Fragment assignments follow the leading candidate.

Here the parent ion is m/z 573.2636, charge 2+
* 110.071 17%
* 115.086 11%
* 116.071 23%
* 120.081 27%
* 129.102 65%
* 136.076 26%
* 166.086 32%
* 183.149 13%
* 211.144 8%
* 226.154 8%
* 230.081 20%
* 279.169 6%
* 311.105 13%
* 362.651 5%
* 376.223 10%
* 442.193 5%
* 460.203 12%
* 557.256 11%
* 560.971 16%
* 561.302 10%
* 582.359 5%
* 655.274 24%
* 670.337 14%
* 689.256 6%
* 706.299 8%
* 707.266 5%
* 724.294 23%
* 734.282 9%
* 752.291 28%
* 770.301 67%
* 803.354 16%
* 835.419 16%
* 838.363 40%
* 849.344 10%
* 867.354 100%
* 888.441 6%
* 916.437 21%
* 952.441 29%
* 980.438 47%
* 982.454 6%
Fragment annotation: imm F at 120.081, imm Y at 136.076, y(1) at 166.086, internal PL-CO at 183.149, internal PL at 211.144, y(2) at 279.169, b(2) at 311.105, y(3) at 376.223, internal KSED at 460.203, b(5) at 655.274, b(6)-CH4SO at 706.299, b(6)-H2O at 752.291, b(6) at 770.301, b(7)-CH4SO at 803.354, y(7) at 835.419, b(7)-H2O at 849.344, b(7) at 867.354, b(8)-CH4SO at 916.437, a(8) at 952.441, b(8) at 980.438, y(8) at 982.454
ID: YM(ox)KSEDPLF - 99%
Modified residues: oxidation on M2; Formula: C52H76N10O17S; Share of listed intensity explained: 63%; Cleavages seen: 6 of 8; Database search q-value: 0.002; From protein: DNA polymerase delta catalytic subunit (POLD1, P28340); Position in protein: 936-944; Measured neutral mass: 1144.513 Da; Order not shown by the fragments: K3-E5

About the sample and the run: The sample: organism: Homo sapiens infected with Mycobacterium bovis BCG; strain: THP-1; material: macrophage-like cells (PMA-differentiated); treatment: infection with BCG-GFP; extract: HLA class I-bound peptides (W6/32 immunoprecipitation); fraction: pooled even HPLC fractions. Note that the peptides were measured with no protease digestion. The peptides were measured on Orbitrap Fusion Lumos.